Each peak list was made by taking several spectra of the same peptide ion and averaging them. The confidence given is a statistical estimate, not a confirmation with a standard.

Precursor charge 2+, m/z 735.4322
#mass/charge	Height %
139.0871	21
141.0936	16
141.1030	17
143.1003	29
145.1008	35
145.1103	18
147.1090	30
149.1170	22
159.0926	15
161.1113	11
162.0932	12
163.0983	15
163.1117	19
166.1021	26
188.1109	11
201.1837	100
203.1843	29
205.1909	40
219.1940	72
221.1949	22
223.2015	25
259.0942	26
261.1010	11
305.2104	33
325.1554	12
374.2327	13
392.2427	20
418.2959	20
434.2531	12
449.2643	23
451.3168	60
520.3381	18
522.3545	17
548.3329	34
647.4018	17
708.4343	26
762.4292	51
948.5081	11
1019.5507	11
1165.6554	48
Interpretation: (itraq8)-SGVVDWAK(itraq8)
Assignment confidence: 0.99
Alternative assignments: -
Modifications: an iTRAQ 8-plex tag on the N-terminus and an iTRAQ 8-plex tag on K8 | Calculated monoisotopic mass: 1468.8499 Da | Share of listed intensity explained: 32% | Cleavages seen: 7 of 7 | Protein: Serine hydroxymethyltransferase (glyA, P0A825) | Location: 178-185 | Species: Escherichia coli | Residues whose order the peaks leave open: none
Assigned peaks:
451.32: y1
522.35: y2
708.43: y3
392.24: b1
449.26: b2
548.33: b3
647.40: b4
762.43: b5
948.51: b6
1019.55: b7
520.34: a3
159.09: Imm-W
305.21: whole tag

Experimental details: Organism of origin: Escherichia coli. The spectra were recorded with HCD fragmentation.